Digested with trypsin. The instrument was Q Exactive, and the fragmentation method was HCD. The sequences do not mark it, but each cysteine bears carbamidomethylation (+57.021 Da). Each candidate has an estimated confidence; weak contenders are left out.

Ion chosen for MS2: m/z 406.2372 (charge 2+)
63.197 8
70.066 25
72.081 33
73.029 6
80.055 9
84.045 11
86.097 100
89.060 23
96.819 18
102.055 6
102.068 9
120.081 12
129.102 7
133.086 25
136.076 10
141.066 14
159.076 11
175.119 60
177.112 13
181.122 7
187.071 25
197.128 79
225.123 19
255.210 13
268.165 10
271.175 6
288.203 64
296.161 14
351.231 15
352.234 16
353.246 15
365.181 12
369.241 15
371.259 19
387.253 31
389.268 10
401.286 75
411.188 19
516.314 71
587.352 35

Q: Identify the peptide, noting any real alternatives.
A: (pyro)-QLADLLR (high)

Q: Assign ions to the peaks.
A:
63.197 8 none
70.066 25 none
72.081 33 none
73.029 6 none
80.055 9 none
84.045 11 a1
86.097 100 Imm-L/I
89.060 23 none
96.819 18 none
102.055 6 none
102.068 9 none
120.081 12 none
129.102 7 none
133.086 25 none
136.076 10 none
141.066 14 none
159.076 11 int(AD-CO)
175.119 60 y1
177.112 13 none
181.122 7 none
187.071 25 int(AD)
197.128 79 a2
225.123 19 b2
255.210 13 none
268.165 10 a3
271.175 6 y2-NH3
288.203 64 y2
296.161 14 b3
351.231 15 none
352.234 16 none
353.246 15 none
365.181 12 none
369.241 15 none
371.259 19 none
387.253 31 none
389.268 10 none
401.286 75 y3
411.188 19 b4
516.314 71 y4
587.352 35 y5

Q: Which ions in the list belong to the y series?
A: y1, y2, y3, y4 and y5.